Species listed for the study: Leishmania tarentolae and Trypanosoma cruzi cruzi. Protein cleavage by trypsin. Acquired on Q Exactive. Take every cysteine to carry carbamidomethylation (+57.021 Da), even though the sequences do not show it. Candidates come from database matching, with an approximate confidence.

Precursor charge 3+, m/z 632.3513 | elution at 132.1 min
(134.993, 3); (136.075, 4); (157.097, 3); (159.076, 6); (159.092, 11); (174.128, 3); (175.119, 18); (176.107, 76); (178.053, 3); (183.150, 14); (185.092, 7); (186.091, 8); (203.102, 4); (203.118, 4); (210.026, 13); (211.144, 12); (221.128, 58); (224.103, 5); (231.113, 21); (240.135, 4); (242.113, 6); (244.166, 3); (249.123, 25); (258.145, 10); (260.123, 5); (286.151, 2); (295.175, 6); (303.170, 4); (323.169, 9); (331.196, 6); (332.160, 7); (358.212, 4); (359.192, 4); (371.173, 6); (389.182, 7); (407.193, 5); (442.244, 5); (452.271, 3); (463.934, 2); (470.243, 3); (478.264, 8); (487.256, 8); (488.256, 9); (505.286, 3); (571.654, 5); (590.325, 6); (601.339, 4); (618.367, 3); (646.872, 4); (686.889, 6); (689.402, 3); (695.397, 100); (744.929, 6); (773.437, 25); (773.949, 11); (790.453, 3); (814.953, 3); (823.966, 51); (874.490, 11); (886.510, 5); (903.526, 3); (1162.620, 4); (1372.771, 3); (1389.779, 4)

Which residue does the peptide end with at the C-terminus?
Arginine, symbol R.

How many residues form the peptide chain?
It contains 17 residues.

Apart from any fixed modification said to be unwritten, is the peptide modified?
No.

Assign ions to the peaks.
int GV: 157.097
int TG: 159.076
y1: 175.119
int PL-CO: 183.150
int TT-H2O: 185.092
int TT: 203.102
int PL: 211.144
a2: 221.128
b2-H2O: 231.113
int TGV-H2O: 240.135
int TTG-H2O: 242.113
b2: 249.123
int TGV: 258.145
int TTG: 260.123
b3-H2O: 332.160
int PLF: 358.212
int TTGV: 359.192
b4-H2O: 389.182
b4: 407.193
y8++: 452.271
int PLFE: 487.256
b5-H2O: 488.256
y4: 505.286
y10++: 590.325
y5-NH3: 601.339
y5: 618.367
y11++: 646.872
y12-NH3++: 686.889
y6: 689.402
y12++: 695.397
y13++: 744.929
y14++: 773.437
y7: 790.453
y15-H2O++: 814.953
y15++: 823.966
y16++: 874.490
y8-NH3: 886.510
y8: 903.526
y10-NH3: 1162.620
b13-H2O: 1372.771
y12: 1389.779

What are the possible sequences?
FTTGVPLFEITALSSRR
Chance of being right: 0.99